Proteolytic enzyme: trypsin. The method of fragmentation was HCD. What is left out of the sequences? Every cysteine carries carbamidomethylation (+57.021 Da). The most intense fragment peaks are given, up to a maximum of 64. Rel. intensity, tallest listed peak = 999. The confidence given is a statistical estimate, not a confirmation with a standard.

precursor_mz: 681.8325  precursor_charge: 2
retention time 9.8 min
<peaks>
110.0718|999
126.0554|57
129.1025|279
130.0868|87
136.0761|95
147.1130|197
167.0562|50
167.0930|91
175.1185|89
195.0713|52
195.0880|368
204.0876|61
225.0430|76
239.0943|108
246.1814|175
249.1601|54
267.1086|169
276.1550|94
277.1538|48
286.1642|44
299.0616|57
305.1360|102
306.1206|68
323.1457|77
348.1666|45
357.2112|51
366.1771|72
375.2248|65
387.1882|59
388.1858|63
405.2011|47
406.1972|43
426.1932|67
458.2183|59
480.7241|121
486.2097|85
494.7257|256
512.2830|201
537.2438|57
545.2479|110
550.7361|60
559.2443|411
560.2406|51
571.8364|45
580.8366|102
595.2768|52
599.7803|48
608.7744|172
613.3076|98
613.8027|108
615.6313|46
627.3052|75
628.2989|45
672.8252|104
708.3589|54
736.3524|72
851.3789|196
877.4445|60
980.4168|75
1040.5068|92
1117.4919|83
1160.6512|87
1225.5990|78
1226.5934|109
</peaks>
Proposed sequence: HGQYHLDHEVK (confident)
Modifications: none
Intensity explained: 73%
Bond coverage: 9 of 10
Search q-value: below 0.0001
Order not fixed by the main ion series: H5-L6
Ion assignments:
<peaks>
110.0718|999 <immonium H>
126.0554|57 <unassigned>
129.1025|279 <y1-H2O+>
130.0868|87 <y1-NH3+>
136.0761|95 <immonium Y>
147.1130|197 <y1+>
167.0562|50 <unassigned>
167.0930|91 <a2+>
175.1185|89 <unassigned>
195.0713|52 <unassigned>
195.0880|368 <b2+>
204.0876|61 <unassigned>
225.0430|76 <unassigned>
239.0943|108 <unassigned>
246.1814|175 <y2+>
249.1601|54 <unassigned>
267.1086|169 <internal HE>
276.1550|94 <unassigned>
277.1538|48 <unassigned>
286.1642|44 <unassigned>
299.0616|57 <unassigned>
305.1360|102 <b3-H2O+>
306.1206|68 <b3-NH3+>
323.1457|77 <b3+>
348.1666|45 <unassigned>
357.2112|51 <y3-H2O+>
366.1771|72 <internal HLD>
375.2248|65 <y3+>
387.1882|59 <unassigned>
388.1858|63 <unassigned>
405.2011|47 <unassigned>
406.1972|43 <unassigned>
426.1932|67 <b7++>
458.2183|59 <a4+>
480.7241|121 <unassigned>
486.2097|85 <b4+>
494.7257|256 <b8++>
512.2830|201 <y4+>
537.2438|57 <unassigned>
545.2479|110 <unassigned>
550.7361|60 <b9-NH3++>
559.2443|411 <b9++>
560.2406|51 <unassigned>
571.8364|45 <unassigned>
580.8366|102 <unassigned>
595.2768|52 <unassigned>
599.7803|48 <b10-H2O++>
608.7744|172 <b10++>
613.3076|98 <y10++>
613.8027|108 <unassigned>
615.6313|46 <unassigned>
627.3052|75 <y5+>
628.2989|45 <unassigned>
672.8252|104 <precursor-H2O++>
708.3589|54 <a6+>
736.3524|72 <b6+>
851.3789|196 <b7+>
877.4445|60 <y7+>
980.4168|75 <unassigned>
1040.5068|92 <y8+>
1117.4919|83 <b9+>
1160.6512|87 <unassigned>
1225.5990|78 <y10+>
1226.5934|109 <y10+ isotope>
</peaks>